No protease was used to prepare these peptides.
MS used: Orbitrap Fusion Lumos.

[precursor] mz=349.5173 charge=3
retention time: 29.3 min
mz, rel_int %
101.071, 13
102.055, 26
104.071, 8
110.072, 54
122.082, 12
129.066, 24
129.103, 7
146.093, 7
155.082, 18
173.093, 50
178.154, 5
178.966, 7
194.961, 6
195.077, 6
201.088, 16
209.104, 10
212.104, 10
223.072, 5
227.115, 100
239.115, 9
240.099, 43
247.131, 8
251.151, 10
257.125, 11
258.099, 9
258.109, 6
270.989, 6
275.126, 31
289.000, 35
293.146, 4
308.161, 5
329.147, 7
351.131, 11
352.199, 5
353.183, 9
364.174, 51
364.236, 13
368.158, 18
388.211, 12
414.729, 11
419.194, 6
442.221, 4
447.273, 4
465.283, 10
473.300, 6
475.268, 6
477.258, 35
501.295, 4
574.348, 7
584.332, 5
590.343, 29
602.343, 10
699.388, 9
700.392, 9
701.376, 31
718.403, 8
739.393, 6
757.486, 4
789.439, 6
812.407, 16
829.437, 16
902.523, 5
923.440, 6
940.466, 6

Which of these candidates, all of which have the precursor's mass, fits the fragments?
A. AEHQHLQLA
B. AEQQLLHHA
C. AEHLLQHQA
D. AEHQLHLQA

It's B: AEQQLLHHA. In terms of matched b and y ions, the counts are 1 for A, 7 for B, 2 for C and 2 for D.

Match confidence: high, 99%
Labelled peaks: imm(Q) at 101.071; imm(E) at 102.055; imm(H) at 110.072; a2 at 173.093; b2 at 201.088; y2-H2O at 209.104; y2 at 227.115; internal-EQ-H2O at 240.099; internal-HH-CO at 247.131; internal-LH at 251.151; internal-QQ at 257.125; internal-EQ at 258.109; internal-HH at 275.126; b3 at 329.147; y3 at 364.174; internal-LLH at 364.236; internal-LHH at 388.211; y4 at 477.258; internal-LLHH at 501.295; y5 at 590.343; y6-NH3 at 701.376; y6 at 718.403; y7-NH3 at 829.437; b8-NH3 at 940.466